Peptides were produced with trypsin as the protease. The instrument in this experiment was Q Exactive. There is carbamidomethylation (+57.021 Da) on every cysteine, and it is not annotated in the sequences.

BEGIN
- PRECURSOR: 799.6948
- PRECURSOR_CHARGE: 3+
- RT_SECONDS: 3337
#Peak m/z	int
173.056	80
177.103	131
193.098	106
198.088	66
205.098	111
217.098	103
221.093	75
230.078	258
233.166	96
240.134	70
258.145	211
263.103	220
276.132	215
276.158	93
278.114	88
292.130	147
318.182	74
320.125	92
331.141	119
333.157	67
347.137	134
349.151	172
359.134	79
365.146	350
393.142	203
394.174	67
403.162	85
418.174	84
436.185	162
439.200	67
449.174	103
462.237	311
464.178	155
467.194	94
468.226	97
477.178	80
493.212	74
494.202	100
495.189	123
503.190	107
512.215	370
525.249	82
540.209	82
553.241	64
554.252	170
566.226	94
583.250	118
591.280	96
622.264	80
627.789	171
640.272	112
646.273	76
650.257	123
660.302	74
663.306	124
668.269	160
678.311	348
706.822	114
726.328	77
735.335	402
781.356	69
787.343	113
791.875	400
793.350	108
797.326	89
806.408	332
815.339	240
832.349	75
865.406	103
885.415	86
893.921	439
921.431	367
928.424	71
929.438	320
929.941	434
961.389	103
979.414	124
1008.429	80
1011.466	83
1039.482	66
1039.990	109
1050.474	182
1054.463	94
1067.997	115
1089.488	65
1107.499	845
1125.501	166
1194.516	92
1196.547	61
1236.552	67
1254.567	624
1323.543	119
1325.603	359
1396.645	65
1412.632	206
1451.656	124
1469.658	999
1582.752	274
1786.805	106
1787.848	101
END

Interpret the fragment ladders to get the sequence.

Precursor at m/z 799.6948 and 3+, hence neutral mass 2396.063 Da.

y series, reading in from the C-terminus, initial value water plus a proton (19.018):
y2 276.158: +257.140 = perhaps E + K, or R + T (order unknown)
y3 462.237: +186.079 = W
y4 591.280: +129.043 = E
y5 678.311: +87.031 = S
y6 806.408: +128.097 = K
y7 921.431: +115.023 = D
y8 1050.474: +129.043 = E
y9 1107.499: +57.025 = G
y10 1254.567: +147.068 = F
y11 1325.603: +71.036 = A
y12 1412.632: +87.029 = S
y13 1469.658: +57.026 = G
y14 1582.752: +113.094 = L/I
Interval from the last y ion to the full peptide (MH+): 814.32 = a stretch that the mass alone does not identify

b fragments, read from the N-terminus, starting with one proton (1.007):
b2 263.103: +262.096 = perhaps D + F, or M + M (order unknown)
b3 320.125: +57.022 = G
b5 540.209: +220.084 = perhaps G + Y (order unknown)
b ion 668.269: +128.060 = perhaps Q, or A + G (order unknown)
b ion 815.339: +147.070 = F
b ion 928.424: +113.085 = L/I

That gives <gap 262.096>G<gap 220.084><gap 128.060>FLGSAFGEDKSEW<gap 257.140>; these steps do not settle the rest. L is written for L/I.

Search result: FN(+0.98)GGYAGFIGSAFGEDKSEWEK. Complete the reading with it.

262.096: FN(+0.98), 262.095 by calculation
220.084: GY, 220.085 by calculation
128.060: AG, 128.059 by calculation
257.140: EK, 257.138 by calculation
Calculated mass 2396.060 Da; observed 2396.063 Da.

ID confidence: 0.98
Explained peaks:
mz,ion
276.158,y2
462.237,y3
591.280,y4
678.311,y5
806.408,y6
921.431,y7
1050.474,y8
1107.499,y9
554.252,y9²⁺
1254.567,y10
627.789,y10²⁺
1325.603,y11
663.306,y11²⁺
1412.632,y12
706.822,y12²⁺
1469.658,y13
735.335,y13²⁺
1582.752,y14
791.875,y14²⁺
865.406,y15²⁺
893.921,y16²⁺
929.438,y17²⁺
1039.482,y19²⁺
1067.997,y20²⁺
1125.501,y21²⁺
263.103,b2
320.125,b3
540.209,b5
668.269,b7
815.339,b8
928.424,b9
258.145,y2-H2O
660.302,y5-H2O
1089.488,y9-H2O
1236.552,y10-H2O
1451.656,y13-H2O
726.328,y13-H2O²⁺
885.415,y16-NH3²⁺
359.134,b4-H2O
650.257,b7-H2O
797.326,b8-H2O
1054.463,b11-H2O
292.130,a3
512.215,a5
640.272,a7
787.343,a8
173.056,int N(+0.98)G
177.103,int GF-CO
193.098,int GY-CO
205.098,int GF
221.093,int GY
230.078,int N(+0.98)GG
278.114,int GGY
318.182,int GFI
349.151,int GGYA
393.142,int N(+0.98)GGY
403.162,int SEW
439.200,int YAGF
929.941,y17²⁺ iso1
1039.990,y19²⁺ iso1